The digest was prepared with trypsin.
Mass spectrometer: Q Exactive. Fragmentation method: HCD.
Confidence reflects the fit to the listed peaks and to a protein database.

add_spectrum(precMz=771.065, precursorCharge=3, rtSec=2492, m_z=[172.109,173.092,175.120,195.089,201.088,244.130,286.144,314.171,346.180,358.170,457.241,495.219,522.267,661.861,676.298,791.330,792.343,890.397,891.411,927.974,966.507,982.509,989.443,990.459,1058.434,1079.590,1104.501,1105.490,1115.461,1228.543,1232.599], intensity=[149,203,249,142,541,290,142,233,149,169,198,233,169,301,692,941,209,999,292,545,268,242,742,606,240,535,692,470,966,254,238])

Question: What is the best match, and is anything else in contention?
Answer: SGVNVHTGTLIKDVVDNSENGR
Match confidence: 99%

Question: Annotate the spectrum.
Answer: 175.12 is y1, 244.13 is b3, 314.17 is int. DVV, 346.18 is y3, 358.17 is b4, 457.24 is b5, 661.86 is b13 2+, 676.30 is y6, 791.33 is y7, 890.40 is y8, 927.97 is y17 2+, 966.51 is b10, 1079.59 is b11, 1104.50 is y10, 1232.60 is y11

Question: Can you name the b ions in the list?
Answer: b3, b4, b5, b10, b11 and b13.

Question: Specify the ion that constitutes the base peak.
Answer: At m/z 890.397 the ion is y8, which denotes the last 8 residues (VDNSENGR), charge 1+.

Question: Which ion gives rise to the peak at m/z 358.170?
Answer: m/z 358.170 is b4: the first 4 residues (SGVN), charge 1+.

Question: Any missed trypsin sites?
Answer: Missed cleavage count: 1; located after K12.